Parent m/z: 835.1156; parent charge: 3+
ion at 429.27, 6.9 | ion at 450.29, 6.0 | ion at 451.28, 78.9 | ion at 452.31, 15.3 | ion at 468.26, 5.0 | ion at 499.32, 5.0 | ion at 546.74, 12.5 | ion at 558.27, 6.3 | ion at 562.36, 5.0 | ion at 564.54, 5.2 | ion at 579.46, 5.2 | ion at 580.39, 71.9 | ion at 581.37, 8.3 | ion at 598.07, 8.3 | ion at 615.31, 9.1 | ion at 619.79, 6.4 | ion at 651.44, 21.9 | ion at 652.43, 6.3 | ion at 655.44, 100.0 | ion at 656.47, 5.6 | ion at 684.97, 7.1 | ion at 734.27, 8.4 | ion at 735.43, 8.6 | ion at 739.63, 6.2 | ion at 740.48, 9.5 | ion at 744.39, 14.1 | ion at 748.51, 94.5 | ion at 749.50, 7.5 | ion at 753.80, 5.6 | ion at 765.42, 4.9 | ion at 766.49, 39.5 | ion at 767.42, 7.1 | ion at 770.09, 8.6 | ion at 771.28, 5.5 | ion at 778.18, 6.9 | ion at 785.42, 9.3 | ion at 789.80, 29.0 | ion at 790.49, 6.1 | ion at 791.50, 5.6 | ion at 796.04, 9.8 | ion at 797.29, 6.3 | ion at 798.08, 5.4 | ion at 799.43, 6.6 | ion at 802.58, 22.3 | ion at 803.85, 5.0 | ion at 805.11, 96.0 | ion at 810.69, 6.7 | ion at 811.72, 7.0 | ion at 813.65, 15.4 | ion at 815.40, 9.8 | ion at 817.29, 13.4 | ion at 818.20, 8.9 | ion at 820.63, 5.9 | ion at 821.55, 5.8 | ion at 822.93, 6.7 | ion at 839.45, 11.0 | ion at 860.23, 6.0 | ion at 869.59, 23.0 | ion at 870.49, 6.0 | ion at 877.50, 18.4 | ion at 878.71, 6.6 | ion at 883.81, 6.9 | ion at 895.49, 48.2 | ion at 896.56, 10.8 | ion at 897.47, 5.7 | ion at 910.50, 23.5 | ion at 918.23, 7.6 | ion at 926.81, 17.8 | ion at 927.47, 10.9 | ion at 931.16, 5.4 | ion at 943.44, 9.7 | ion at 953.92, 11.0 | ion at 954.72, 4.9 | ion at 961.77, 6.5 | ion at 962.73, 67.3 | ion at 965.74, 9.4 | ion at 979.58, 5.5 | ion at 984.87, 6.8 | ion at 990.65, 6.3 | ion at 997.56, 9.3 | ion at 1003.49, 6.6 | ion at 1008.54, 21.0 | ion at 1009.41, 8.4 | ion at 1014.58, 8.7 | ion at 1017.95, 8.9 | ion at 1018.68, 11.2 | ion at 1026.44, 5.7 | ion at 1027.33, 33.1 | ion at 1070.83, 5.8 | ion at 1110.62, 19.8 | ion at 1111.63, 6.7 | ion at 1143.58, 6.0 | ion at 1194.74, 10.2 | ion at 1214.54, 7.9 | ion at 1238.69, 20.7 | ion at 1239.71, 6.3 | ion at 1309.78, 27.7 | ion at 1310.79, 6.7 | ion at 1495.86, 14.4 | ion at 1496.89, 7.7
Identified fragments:
  655.44 b10++
  805.11 b12++
  748.51 b11++
  451.28 y1
  580.39 y2
  962.73 b15++
  895.49 y5
  766.49 y4
  1027.33 b16++
  1309.78 b10
  910.50 b6
  869.59 b13++
  651.44 y3
  1008.54 y6
  1238.69 b9
  1110.62 b8
  877.50 y5-H2O
  452.31 y1 M+1
  1495.86 b11
  1018.68 y16++
  839.45 b5
  927.47 b14++
  896.56 y5 M+1
  1194.74 y7
  796.04 b12-H2O++
  740.48 b4
  997.56 b7
  1009.41 y6 M+1
  598.07 y7++
  581.37 y2 M+1
  1496.89 b11 M+1
  767.42 y4 M+1
  1310.79 b10 M+1
  1111.63 b8 M+1
  1239.71 b9 M+1
  652.43 y3 M+1
  979.58 b7-H2O
  468.26 b1
  562.36 y2-H2O
Suggested sequence: [TMTpro]-YGNTVASLQAWLEDAEK[TMTpro]
Reliability: very strong
Formula: C100[13C]14H177N23[15N]4O35 | Intensity explained: 67% | Bond coverage: 14 of 16 | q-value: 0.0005 | From protein: Nesprin-1 (SYNE1, Q8NF91) | Residues: 618-634

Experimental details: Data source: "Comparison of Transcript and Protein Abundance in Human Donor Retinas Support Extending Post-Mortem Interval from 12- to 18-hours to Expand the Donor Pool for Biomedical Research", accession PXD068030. Sample organism: Homo sapiens. Sample conditions: material: retina (macular punch inferior to fovea); mixed in multiplex: post-mortem interval 12 h and 18 h, 7 donors; fraction: high pH fraction 30% acetonitrile. The digesting enzyme was trypsin. Fragmentation: CID; instrument: Orbitrap Eclipse. Fragment m/z values are accurate only to about 0.5.